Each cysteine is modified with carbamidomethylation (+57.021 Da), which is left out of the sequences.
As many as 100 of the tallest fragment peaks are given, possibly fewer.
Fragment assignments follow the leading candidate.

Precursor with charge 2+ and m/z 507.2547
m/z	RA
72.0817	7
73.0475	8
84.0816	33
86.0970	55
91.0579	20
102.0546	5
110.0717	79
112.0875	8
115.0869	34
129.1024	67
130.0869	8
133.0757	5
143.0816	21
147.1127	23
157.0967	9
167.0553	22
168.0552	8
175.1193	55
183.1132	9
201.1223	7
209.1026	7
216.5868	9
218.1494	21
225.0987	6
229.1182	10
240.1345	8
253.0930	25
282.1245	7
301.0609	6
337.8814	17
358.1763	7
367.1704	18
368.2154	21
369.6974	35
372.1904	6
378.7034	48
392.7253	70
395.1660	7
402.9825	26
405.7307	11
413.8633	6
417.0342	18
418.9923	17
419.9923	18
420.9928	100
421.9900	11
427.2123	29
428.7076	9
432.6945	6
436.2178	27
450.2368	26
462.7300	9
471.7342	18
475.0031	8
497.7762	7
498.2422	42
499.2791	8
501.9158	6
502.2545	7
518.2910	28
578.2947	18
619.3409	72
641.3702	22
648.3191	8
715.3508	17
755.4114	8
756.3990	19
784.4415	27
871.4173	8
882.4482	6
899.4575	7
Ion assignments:
ion	m/z
y1 +R	175.1193
y4 +ELT	518.2910
y5 +T	619.3409
y6 +H	756.3990
y6++	378.7034
y7 +D	871.4173
y7++	436.2178
y8++ +A	471.7342
b2 +AA	143.0816
b4 +DH	395.1660
y6-H2O++	369.6974
y7-H2O++	427.2123
y8-H2O++	462.7300
a2	115.0869
a4	367.1704
precursor-H2O++	498.2422
DH-CO internal	225.0987
DH internal	253.0930
L/I immonium	86.0970
E immonium	102.0546
H immonium	110.0717
R-NH3 immonium	112.0875
Sequence: AADHTELTR
Reliability: 0.99
Alternative assignments: none in contention
Modifications: none
Chemical formula: C41H68N14O16
Backbone bonds with an ion: 6 of 8
Species: Frankia alni
Residues the ladder does not order: E6-T8

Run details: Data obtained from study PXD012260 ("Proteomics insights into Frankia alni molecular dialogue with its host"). Source organism: Frankia alni ACN14a. Digestion: trypsin. Instrument = Q Exactive.